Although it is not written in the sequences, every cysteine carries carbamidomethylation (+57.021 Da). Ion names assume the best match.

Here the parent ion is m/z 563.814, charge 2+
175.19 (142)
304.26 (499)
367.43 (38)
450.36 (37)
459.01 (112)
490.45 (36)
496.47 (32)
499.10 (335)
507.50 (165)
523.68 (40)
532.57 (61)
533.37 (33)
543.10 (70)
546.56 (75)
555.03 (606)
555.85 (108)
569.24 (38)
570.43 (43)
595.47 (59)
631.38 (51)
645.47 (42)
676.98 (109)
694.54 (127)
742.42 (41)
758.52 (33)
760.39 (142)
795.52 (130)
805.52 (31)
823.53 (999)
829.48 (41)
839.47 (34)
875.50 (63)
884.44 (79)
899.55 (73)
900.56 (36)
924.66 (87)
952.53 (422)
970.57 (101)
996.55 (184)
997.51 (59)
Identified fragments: 175.19 is y1 | 304.26 is y2 | 367.43 is b3 | 459.01 is y7²⁺ | 496.47 is b4 | 507.50 is y8²⁺ | 555.03 is precursor-H2O²⁺ | 595.47 is b5 | 631.38 is y5 | 694.54 is b6 | 742.42 is y6-H2O | 760.39 is y6 | 795.52 is a7 | 805.52 is b7-H2O | 823.53 is b7 | 899.55 is y7-NH3 | 900.56 is y7-NH3 13C | 924.66 is a8 | 952.53 is b8 | 996.55 is y8-NH3 | 997.51 is y8-NH3 13C
Interpretation: IPREVVEER [secure, 99%]
Theoretical neutral mass: 1125.6142 Da
Matched intensity: 75%
Cleavages seen: 8 of 8
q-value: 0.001
Neutral mass: 1125.613 Da
Stretches of unproven order: none

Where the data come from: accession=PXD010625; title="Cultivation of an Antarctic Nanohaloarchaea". The study cultivates the Antarctic nanohaloarchaeon Candidatus Nanohaloarchaeum antarcticus and shows it depends on the haloarchaeal host Halorubrum lacusprofundi. Proteomics of an enrichment co-culture rich in the nanohaloarchaeon assessed its metabolic pathways and the very large SPEARE protein. Protein from one culture was separated by gel electrophoresis into molecular-weight slices, and each slice was analysed. Sample conditions: run type: fraction series; organism: Candidatus Nanohaloarchaeum antarcticus with Halorubrum lacusprofundi (enrichment co-culture); material: cells (whole cell protein extract); extract: SDS-PAGE gel slice, in-gel trypsin digest; fraction: gel slice below 52 kDa. The protease used was trypsin. The peptides were measured on Orbitrap Fusion Lumos. The fragment scans are low resolution (about ±0.5 m/z).